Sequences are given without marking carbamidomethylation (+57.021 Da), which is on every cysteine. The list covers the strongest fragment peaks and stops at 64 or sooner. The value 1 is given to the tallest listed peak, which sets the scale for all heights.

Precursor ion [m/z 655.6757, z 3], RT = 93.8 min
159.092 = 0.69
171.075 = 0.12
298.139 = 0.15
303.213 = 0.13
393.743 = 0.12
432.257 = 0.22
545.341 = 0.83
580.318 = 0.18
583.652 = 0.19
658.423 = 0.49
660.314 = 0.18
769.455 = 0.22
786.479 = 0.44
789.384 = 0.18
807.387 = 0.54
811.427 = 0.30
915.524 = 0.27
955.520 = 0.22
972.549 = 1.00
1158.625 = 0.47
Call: TDKDSLFWGEQIIERK 0.99
Monoisotopic mass: 1964.0003 Da
Matched intensity: 89%
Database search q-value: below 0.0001
Annotated peaks: 159.09 is imm. W, 303.21 is y2, 393.74 is y6²⁺, 432.26 is y3, 545.34 is y4, 583.65 is y14³⁺, 658.42 is y5, 660.31 is b6, 769.46 is y6-NH3, 786.48 is y6, 789.38 is b7-H2O, 807.39 is b7, 915.52 is y7, 955.52 is y8-NH3, 972.55 is y8, 1158.63 is y9

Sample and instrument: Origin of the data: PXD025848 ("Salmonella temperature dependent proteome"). Taxonomy: Salmonella enterica subsp. enterica serovar Typhimurium str. 14028S. Digestion was done with trypsin. These spectra were measured on Q Exactive.